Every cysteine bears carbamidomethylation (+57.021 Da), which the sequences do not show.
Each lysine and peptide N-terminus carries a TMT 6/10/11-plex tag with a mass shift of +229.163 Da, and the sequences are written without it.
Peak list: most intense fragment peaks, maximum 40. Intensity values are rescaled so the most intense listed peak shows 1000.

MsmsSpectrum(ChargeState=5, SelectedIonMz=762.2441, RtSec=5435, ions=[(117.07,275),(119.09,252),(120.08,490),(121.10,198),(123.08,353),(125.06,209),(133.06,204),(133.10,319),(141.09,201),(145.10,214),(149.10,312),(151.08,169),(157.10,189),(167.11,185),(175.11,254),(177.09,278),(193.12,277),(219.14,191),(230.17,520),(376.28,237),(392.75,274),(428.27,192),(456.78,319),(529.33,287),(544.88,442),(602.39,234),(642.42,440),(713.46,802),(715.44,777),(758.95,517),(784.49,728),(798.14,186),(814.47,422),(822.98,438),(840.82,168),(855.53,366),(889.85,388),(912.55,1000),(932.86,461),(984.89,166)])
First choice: WLLAAAGVEFEEKFIQSPEDLEKLK
P(correct): 99%
Chemical formula: C167[13C]16H288N34[15N]4O48 | Theoretical neutral mass: 3806.1681 Da | Bond coverage: 15 of 24 | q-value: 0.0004 | Neutral mass: 3806.184 Da | Order taken from the database: W1-L2, E11-I15, P18-E19, L21-L24
Explained peaks: 376.28 = y1, 544.88 = y5²⁺, 602.39 = y6²⁺, 715.44 = y8²⁺, 758.95 = y9²⁺, 822.98 = y10²⁺, 840.82 = y15³⁺, 889.85 = y16³⁺, 932.86 = y17³⁺, 984.89 = y19³⁺, 529.33 = b2, 642.42 = b3, 713.46 = b4, 784.49 = b5, 855.53 = b6, 912.55 = b7, 814.47 = y10-NH3²⁺, 120.08 = immonium F, 230.17 = cleaved tag

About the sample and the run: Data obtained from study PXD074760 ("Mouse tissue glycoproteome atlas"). Sample: Mus musculus. Sample details: strain: C57BL/6N; material: small intestine; extract: glycopeptide enriched (ZIC-HILIC); sex: 5 male and 5 female mice plus pooled reference in one TMT set. Proteins were cut into peptides with trypsin. The instrument was Orbitrap Exploris 240, and the fragmentation method was HCD.